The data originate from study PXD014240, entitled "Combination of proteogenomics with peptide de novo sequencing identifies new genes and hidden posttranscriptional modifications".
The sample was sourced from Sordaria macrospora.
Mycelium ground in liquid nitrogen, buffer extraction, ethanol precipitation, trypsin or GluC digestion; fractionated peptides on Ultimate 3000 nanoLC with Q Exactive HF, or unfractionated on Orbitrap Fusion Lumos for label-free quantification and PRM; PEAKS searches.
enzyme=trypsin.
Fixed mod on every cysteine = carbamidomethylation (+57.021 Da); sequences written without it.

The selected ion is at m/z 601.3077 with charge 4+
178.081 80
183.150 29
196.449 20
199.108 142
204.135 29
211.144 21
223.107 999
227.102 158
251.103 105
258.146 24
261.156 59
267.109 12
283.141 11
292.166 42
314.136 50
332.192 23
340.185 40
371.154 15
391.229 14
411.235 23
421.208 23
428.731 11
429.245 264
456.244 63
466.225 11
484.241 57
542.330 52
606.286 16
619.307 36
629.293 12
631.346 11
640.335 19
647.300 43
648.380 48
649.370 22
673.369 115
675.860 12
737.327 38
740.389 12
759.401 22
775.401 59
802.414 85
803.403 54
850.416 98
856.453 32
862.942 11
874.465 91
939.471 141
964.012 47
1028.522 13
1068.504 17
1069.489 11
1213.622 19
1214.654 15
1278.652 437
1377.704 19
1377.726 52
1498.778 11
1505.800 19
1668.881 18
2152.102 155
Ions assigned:
183.150: internal PL-CO
199.108: internal PE-CO
204.135: y(2)
211.144: internal PL
223.107: a(2)
227.102: internal PE
251.103: b(2)
258.146: internal SGL
261.156: y(3)
267.109: internal EH
283.141: internal PAGG
292.166: internal YK
314.136: internal PES
332.192: y(4)
340.185: internal PLE
371.154: internal PESG
421.208: internal SGLY
429.245: y(5)
484.241: internal PESGL
542.330: y(6)
606.286: internal PLEHE
647.300: internal PESGLY
673.369: y(7)
737.327: internal PLEHEM
802.414: y(8)
939.471: y(9)
1068.504: y(10)
1278.652: y(12)
1377.726: y(13)
1505.800: y(14)
1668.881: y(15)
2152.102: y(20)
Peptide call: SYPESGLYKVPLEHEMLPAGGK
Estimated confidence: almost certain
Mass error: +1.2 ppm | Share of listed intensity explained: 79% | Bonds covered: 14 of 21 | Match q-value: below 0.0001 | Protein match: Uncharacterized protein (SMACR_08759, A0A8S8ZF92) | Position in protein: 107-128 | Protein's organism: Sordaria macrospora | Observed mass: 2401.202 Da | Residues whose order the peaks leave open: S1-Y2, P3-L7, P11-L12, G21-K22